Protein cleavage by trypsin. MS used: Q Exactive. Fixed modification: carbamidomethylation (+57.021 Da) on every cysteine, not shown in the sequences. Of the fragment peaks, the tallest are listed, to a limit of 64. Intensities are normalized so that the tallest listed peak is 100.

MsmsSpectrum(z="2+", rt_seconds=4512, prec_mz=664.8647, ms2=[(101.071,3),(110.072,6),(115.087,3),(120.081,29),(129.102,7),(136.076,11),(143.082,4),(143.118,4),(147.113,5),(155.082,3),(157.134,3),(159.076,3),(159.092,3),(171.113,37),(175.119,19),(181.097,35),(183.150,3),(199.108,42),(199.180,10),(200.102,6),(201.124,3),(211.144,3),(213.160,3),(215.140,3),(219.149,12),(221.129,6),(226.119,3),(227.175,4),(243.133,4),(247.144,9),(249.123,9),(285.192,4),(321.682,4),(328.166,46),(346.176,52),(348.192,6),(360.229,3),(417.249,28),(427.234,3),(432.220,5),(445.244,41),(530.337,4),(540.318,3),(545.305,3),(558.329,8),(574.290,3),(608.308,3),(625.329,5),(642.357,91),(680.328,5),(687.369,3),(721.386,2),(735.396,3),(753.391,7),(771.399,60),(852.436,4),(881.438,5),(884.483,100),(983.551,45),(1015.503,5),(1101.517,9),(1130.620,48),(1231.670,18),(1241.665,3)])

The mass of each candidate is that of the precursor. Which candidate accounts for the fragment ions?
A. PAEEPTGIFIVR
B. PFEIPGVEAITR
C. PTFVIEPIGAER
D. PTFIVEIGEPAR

PTFVIEPIGAER, choice C. The b and y ions that match come to 2 for A, 2 for B, 15 for C and 11 for D.

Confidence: very strong, 99%
Fragment assignments: imm F 120.081, a_2 171.113, y_1 175.119, b_2-H2O 181.097, int. PI-CO 183.150, b_2 199.108, int. PI 211.144, int. VI 213.160, int. IE-CO 215.140, int. FV-CO 219.149, int. TF-CO 221.129, int. IE 243.133, int. FV 247.144, int. TF 249.123, y_6²⁺ 321.682, b_3-H2O 328.166, b_3 346.176, int. TFV 348.192, int. FVI 360.229, a_4 417.249, b_4-H2O 427.234, y_4 432.220, b_4 445.244, a_5 530.337, b_5-H2O 540.318, y_5 545.305, b_5 558.329, y_6-NH3 625.329, y_6 642.357, b_6 687.369, y_7-H2O 753.391, y_7 771.399, y_8 884.483, y_9 983.551, y_10 1130.620, y_11 1231.670